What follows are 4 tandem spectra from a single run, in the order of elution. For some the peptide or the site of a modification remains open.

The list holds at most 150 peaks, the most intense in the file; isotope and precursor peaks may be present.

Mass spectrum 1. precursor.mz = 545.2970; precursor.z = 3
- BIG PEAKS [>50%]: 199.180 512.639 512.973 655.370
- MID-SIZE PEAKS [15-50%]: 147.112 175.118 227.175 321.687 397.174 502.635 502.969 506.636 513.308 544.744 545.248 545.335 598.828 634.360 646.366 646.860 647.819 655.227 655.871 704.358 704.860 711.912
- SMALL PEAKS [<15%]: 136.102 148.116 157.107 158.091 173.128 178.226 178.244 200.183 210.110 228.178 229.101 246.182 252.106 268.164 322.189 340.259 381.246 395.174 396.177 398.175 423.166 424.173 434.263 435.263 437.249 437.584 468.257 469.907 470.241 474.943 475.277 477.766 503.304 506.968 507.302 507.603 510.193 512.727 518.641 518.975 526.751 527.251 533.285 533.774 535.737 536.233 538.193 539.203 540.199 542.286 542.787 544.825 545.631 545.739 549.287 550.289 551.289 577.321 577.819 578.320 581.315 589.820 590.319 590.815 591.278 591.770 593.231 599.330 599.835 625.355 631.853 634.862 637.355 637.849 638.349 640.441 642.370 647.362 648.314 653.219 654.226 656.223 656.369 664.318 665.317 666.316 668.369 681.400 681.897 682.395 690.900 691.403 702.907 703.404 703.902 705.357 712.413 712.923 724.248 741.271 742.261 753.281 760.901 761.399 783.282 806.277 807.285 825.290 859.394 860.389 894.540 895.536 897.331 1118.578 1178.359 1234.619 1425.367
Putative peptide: LLLLERSS[Phospho]PVRDR (leaning, 70%); or LLLLERS[Phospho]SPVRDR (doubtful, 30%)
Same sequence; the site is what is uncertain.
Peaks accounted for for the leading candidate: 512.64 -> precursor-H3PO4^3, 512.97 -> precursor-H3PO4^3 iso1, 655.37 -> y11-H3PO4^2, 199.18 -> a2, 655.87 -> y11-H3PO4^2 iso1, 704.36 -> y11^2, 227.18 -> b2, 598.83 -> y10-H3PO4^2, 704.86 -> y11^2 iso1, 175.12 -> y1, 513.31 -> precursor-H3PO4^3 iso2, 321.69 -> y5^2, 711.91 -> y12-H3PO4^2, 647.82 -> y10^2, 599.33 -> y10-H3PO4^2 iso1, 712.41 -> y12-H3PO4^2 iso1, 760.90 -> y12^2, 542.29 -> y9-H3PO4^2, 761.40 -> y12^2 iso1, 894.54 -> b8-H3PO4, 656.37 -> y11-H3PO4^2 iso2, 542.79 -> y9-H3PO4^2 iso1, 705.36 -> y11^2 iso2, 681.40 -> b12-H3PO4^2, 340.26 -> b3, 591.28 -> y9^2, 477.77 -> y8-H3PO4^2, 200.18 -> a2 iso1, 469.91 -> y11^3, 322.19 -> y5^2 iso1, 470.24 -> y11^3 iso1, 681.90 -> b12-H3PO4^2 iso1, 507.60 -> y12^3, 228.18 -> b2 iso1, 599.84 -> y10-H3PO4^2 iso2, 682.40 -> b12-H3PO4^2 iso2, 895.54 -> b8-H3PO4 iso1, 526.75 -> y8^2, 468.26 -> int PVRD, 157.11 -> y1-H2O, 642.37 -> y5, 158.09 -> y1-NH3

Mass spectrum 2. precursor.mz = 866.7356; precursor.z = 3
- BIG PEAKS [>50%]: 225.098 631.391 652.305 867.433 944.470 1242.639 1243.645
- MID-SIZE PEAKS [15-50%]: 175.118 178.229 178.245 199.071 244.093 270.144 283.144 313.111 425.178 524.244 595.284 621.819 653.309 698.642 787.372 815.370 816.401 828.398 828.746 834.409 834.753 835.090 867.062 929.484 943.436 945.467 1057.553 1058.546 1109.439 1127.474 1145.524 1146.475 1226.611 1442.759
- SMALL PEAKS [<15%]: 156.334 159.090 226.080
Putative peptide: HSAEVAGYQDSIGQLES[Phospho]DLRNTK (confident, 98%)
Peaks accounted for: 1242.64 -> y11-H3PO4, 652.31 -> b7, 1243.65 -> y11-H3PO4 iso1, 944.47 -> y8-H3PO4, 631.39 -> y5, 225.10 -> b2, 595.28 -> b6, 1057.55 -> y9-H3PO4, 1127.47 -> b11-H2O, 524.24 -> b5, 943.44 -> b9, 815.37 -> b8, 1442.76 -> y13-H3PO4, 945.47 -> y8-H3PO4 iso1, 653.31 -> b7 iso1, 828.40 -> y14^2, 425.18 -> b4, 244.09 -> int QD, 621.82 -> y11-H3PO4^2, 787.37 -> a8

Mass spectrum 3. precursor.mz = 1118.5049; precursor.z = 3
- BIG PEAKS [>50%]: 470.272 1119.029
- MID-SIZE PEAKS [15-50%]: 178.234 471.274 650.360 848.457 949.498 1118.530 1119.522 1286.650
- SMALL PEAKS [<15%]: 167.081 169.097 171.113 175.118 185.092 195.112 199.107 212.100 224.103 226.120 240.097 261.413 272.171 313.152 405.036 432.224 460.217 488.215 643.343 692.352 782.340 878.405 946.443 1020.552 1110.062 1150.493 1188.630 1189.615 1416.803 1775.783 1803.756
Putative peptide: SPGAFDMSGVGGSLAESVGS[Phospho]PPPAATPTPT[Phospho]PPTR (tentative, 55%); or SPGAFDMSGVGGSLAES[Phospho]VGSPPPAATPTPT[Phospho]PPTR (doubtful, 10%); or SPGAFDMSGVGGSLAESVGS[Phospho]PPPAATPT[Phospho]PTPPTR (doubtful, 10%); or SPGAFDMS[Phospho]GVGGSLAESVGSPPPAATPTPT[Phospho]PPTR (doubtful, 5%); or other (doubtful, 20%)
Same sequence; the site is what is uncertain.
Peaks accounted for for the leading candidate: 470.27 -> y4, 471.27 -> y4 iso1, 848.46 -> y8-H3PO4, 650.36 -> y6-H3PO4, 949.50 -> y9-H3PO4, 175.12 -> y1, 1188.63 -> y12-H3PO4, 1150.49 -> b13, 1020.55 -> y10-H3PO4, 226.12 -> int PGA, 643.34 -> y13-H3PO4^2, 313.15 -> b4, 488.22 -> int PGAFD, 946.44 -> y8, 195.11 -> int PP, 199.11 -> int TP, 1775.78 -> b20-H3PO4, 460.22 -> b5, 432.22 -> a5, 169.10 -> int PA, 185.09 -> b2, 224.10 -> b3-H2O, 171.11 -> int TP-CO, 167.08 -> b2-H2O

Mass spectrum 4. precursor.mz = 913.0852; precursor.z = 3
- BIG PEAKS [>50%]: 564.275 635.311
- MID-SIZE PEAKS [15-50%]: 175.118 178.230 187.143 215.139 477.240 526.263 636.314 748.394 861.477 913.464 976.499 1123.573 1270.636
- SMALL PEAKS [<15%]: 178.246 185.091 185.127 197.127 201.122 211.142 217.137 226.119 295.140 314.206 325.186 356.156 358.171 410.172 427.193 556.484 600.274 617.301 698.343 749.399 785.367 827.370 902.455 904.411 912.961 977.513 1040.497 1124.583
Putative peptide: AAQSSVTAS[Phospho]PQTEEFFDLIASSQSR (tentative, 55%); or AAQSS[Phospho]VTASPQTEEFFDLIASSQSR (doubtful, 20%); or AAQSSVTASPQT[Phospho]EEFFDLIASSQSR (doubtful, 5%); or AAQSSVT[Phospho]ASPQTEEFFDLIASSQSR (doubtful, 5%); or other (doubtful, 15%)
Same sequence; the site is what is uncertain.
Peaks accounted for for the leading candidate: 635.31 -> y6, 564.28 -> y5, 748.39 -> y7, 861.48 -> y8, 636.31 -> y6 iso1, 1123.57 -> y10, 976.50 -> y9, 477.24 -> y4, 175.12 -> y1, 526.26 -> b6-H2O, 1270.64 -> y11, 617.30 -> y6-H2O, 1124.58 -> y10 iso1, 410.17 -> int FFD, 749.40 -> y7 iso1, 698.34 -> b8-H2O, 785.37 -> b9-H3PO4, 358.17 -> b4, 201.12 -> int VT, 427.19 -> b5-H2O, 226.12 -> int PQ, 185.13 -> int IA

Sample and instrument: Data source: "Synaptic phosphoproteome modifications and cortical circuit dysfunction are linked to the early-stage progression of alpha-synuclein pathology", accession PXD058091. Organism: Mus musculus. Sample conditions: strain: C57; material: sensorimotor cortex homogenate; treatment: alpha-synuclein preformed fibrils; time: 3 months post-injection; extract: phosphopeptide enrichment (PolyMAC). For digestion, trypsin was used. Spectra from Orbitrap Fusion Lumos, fragmentation method HCD.